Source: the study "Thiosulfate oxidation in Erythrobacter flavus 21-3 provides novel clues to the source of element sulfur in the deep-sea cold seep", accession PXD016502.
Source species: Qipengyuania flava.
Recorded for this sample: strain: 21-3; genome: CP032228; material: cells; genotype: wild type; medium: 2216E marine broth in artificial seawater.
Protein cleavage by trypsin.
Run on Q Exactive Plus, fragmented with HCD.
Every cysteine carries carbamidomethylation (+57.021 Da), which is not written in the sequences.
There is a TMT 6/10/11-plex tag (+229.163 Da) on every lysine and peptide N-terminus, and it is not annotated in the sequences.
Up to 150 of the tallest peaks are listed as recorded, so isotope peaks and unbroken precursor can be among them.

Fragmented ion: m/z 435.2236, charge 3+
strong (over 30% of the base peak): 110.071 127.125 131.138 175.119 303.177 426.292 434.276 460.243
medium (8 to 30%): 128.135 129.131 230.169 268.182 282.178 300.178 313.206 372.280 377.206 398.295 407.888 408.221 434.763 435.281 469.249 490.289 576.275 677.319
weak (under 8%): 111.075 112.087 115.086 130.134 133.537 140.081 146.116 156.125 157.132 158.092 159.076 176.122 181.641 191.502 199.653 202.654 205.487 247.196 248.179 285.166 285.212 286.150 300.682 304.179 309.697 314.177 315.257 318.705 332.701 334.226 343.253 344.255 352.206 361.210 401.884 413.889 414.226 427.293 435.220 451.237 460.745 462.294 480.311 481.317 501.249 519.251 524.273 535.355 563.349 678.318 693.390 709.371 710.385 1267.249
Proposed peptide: M[Oxidation]IHTGTDQR [99%]
Theoretical neutral mass: 1302.6553 Da
Explained intensity: 60%
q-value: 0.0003
Stretches of unproven order: T6-D7
Peak annotations: 175.119 = y1+, 303.177 = y2+, 519.251 = y4+, 576.275 = y5+, 677.319 = y6+, 377.206 = b1+, 490.289 = b2+, 314.177 = b3++, 501.249 = b7++, 158.092 = y1-NH3+, 285.166 = y2-H2O+, 286.150 = y2-NH3+, 426.292 = b2-CH4SO+, 563.349 = b3-CH4SO+, 710.385 = b4-H2O+, 462.294 = a2+, 413.889 = p-CH4SO+++, 159.076 = int(TG), 110.071 = imm(H), 112.087 = imm(R-NH3), 230.169 = cleaved tag, 127.125 = reporter ion, 128.135 = reporter ion, 129.131 = reporter ion, 130.134 = reporter ion, 131.138 = reporter ion, 111.075 = imm(H) isotope, 176.122 = y1+ isotope, 304.179 = y2+ isotope, 414.226 = p-CH4SO+++ isotope, 427.293 = b2-CH4SO+ isotope, 678.318 = y6+ isotope